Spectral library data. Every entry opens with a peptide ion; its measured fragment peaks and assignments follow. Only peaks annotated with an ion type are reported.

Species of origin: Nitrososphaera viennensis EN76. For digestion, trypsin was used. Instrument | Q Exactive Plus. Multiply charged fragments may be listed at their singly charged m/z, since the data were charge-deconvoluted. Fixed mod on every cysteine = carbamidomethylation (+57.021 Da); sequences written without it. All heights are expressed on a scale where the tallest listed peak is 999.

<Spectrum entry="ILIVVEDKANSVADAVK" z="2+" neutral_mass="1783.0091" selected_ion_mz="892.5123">
<mz>129.1025 130.0863 147.1129 185.1647 199.1447 199.1806 213.1599 227.1754 246.1810 312.2277 317.2186 326.2438 340.2594 411.3331 425.3113 432.2445 439.3276 503.2824 538.3974 689.3834 803.4241 874.4662 981.6015 1002.5658 1117.5811 1228.6227 1246.6304 1327.6758 1345.6982 1444.7668 1557.8441 1784.0171</mz>
<rel>135 101 215 102 42 326 131 999 117 64 156 153 646 78 139 58 310 119 52 45 112 225 57 104 236 39 474 27 583 384 234 793</rel>
<label>"y1-H2O" "y1-NH3" "y1" "internal IV-CO" "internal VV" "a2" "internal IV" "b2" "y2" "internal IVV" "y3" "internal LIV" "b3" "a4" "internal LIVV" "y4" "b4" "y5" "b5" "y7" "y8" "y9" "b9" "y10" "y11" "y12-H2O" "y12" "y13-H2O" "y13" "y14" "y15" "precursor"</label>
</Spectrum>
Probability: 99%